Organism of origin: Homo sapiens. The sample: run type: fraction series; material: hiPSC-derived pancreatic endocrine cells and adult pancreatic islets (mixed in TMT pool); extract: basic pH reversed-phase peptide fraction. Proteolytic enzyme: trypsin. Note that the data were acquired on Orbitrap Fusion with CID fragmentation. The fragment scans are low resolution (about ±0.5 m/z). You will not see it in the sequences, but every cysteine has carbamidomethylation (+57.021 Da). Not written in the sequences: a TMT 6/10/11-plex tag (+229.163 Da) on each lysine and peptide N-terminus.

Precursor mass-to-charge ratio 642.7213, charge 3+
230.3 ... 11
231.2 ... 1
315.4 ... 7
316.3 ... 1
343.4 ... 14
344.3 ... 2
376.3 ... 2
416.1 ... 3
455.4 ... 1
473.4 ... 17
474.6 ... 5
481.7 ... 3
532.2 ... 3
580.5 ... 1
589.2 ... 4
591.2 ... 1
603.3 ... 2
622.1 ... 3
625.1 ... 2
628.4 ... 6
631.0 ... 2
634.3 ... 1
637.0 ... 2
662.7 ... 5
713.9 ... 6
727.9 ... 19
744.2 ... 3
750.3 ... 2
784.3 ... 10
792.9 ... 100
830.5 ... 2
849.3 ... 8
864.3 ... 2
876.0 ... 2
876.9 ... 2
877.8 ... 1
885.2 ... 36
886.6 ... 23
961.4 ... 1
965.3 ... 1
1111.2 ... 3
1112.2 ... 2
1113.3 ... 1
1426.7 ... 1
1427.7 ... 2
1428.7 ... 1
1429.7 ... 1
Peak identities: 792.9: y9++ | 727.9: b8++ | 473.4: y2 | 343.4: b1 | 784.3: y9-NH3++ | 315.4: a1 | 662.7: y7++ | 589.2: y6++ | 532.2: y5++ | 481.7: y4++ | 744.2: y8++ | 416.1: y3++ | 376.3: y1 | 637.0: parent-H2O+++
Possible sequences:
1. LPYFNTMKPK 0.99
PTMs: only the fixed ones
Formula: C83[13C]12H151N16[15N]3O20S
Mass error: +0.2 ppm
Share of listed intensity explained: 59%
Cleavages seen: 9 of 9
Measured neutral mass: 1925.142 Da
Stretches of unproven order: none